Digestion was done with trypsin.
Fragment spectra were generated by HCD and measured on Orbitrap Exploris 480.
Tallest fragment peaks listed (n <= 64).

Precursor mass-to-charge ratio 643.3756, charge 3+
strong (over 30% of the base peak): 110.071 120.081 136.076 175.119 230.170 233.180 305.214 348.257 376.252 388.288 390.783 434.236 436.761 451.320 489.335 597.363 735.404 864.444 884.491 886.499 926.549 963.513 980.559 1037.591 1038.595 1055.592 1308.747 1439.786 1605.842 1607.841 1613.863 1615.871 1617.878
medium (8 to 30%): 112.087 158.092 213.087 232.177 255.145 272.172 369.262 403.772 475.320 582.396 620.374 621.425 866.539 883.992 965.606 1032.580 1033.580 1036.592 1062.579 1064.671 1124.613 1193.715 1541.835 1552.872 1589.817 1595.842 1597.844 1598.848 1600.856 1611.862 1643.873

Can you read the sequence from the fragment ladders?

Precursor at m/z 643.3756 and 3+, hence neutral mass 1927.105 Da.

Starting from water plus a proton (19.018), the y series reads from the C-terminus:
y1 175.119: +156.101 = R
y? 434.236: +259.117 = a gap that could be C + R, or M + Q
y? 866.539: +432.303 = K(+304.21)
y? 965.606: +99.067 = V
y? 1064.671: +99.065 = V
y? 1193.715: +129.044 = E
y? 1308.747: +115.032 = D
y? 1439.786: +131.039 = M
y? 1552.872: +113.086 = L/I
What is left from the last y ion to MH+: 375.24 = A with the terminal +304.21

b series, read from the N-terminus, beginning at a proton (1.007):
b1 376.252: +375.245 = A with the terminal +304.21
b2 489.335: +113.083 = L/I
b3 620.374: +131.039 = M
b4 735.404: +115.030 = D
b5 864.444: +129.040 = E
b6 963.513: +99.069 = V
b7 1062.579: +99.066 = V

The steps fix (tmtpro)-ALMDEVVK(tmtpro){259.117}R, where a mass stands for residues that they leave open. Any L could be I.

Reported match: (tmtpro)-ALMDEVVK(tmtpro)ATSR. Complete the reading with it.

Gap 259.117 -> ATS (259.117)
Its calculated mass is 1927.106 Da, and the precursor gives 1927.105.

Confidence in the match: very strong, 99%
Explained peaks: {"112.09": "imm R-NH3", "158.09": "y(1)-NH3", "175.12": "y(1)", "305.21": "cleaved tag", "348.26": "a(1)", "376.25": "b(1)", "434.24": "y(4)", "489.34": "b(2)", "597.36": "y(8)(2+)", "620.37": "b(3)", "735.40": "b(4)", "864.44": "b(5)", "866.54": "y(5)", "963.51": "b(6)", "965.61": "y(6)", "1062.58": "b(7)", "1064.67": "y(7)", "1193.72": "y(8)", "1308.75": "y(9)", "1439.79": "y(10)", "1552.87": "y(11)"}